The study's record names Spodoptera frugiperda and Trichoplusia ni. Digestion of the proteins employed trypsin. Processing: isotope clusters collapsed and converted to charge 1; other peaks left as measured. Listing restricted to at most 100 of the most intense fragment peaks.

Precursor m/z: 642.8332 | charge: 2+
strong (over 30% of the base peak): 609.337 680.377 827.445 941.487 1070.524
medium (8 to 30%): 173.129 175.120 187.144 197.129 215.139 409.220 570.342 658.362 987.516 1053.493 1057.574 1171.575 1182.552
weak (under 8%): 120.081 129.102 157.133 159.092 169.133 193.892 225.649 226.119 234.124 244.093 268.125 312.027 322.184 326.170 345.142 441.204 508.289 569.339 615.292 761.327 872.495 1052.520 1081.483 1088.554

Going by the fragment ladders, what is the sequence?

Neutral precursor mass: 1283.652 Da, from m/z 642.8332 at charge 2+.

y ions read from the C-terminal end; the starting point is water plus a proton (19.018):
y1 175.120: +156.102 = R
y2 322.184: +147.064 = F
y3 409.220: +87.036 = S
y4 508.289: +99.069 = V
y5 609.337: +101.048 = T
y6 680.377: +71.040 = A
y7 827.445: +147.068 = F
y8 941.487: +114.042 = N
y9 1070.524: +129.037 = E
y10 1171.575: +101.051 = T
From the final y ion to the full peptide (MH+): 113.08 = L/I

This spectrum was matched to LTENFATVSFR, which has a computed mass of 1283.651 Da. The masses do not tell L from I, so that choice is not read from the ladders.

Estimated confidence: 0.99
Fragment matches:
ion	m/z
imm. F	120.08
y1	175.12
a2	187.14
b2-H2O	197.13
b2	215.14
int. EN	244.09
y2	322.18
b3-H2O	326.17
int. TEN	345.14
y3	409.22
b4-NH3	441.20
y4	508.29
y5	609.34
y6	680.38
y7	827.45
y8	941.49
y9-H2O	1052.52
y9-NH3	1053.49
y9	1070.52
y10	1171.58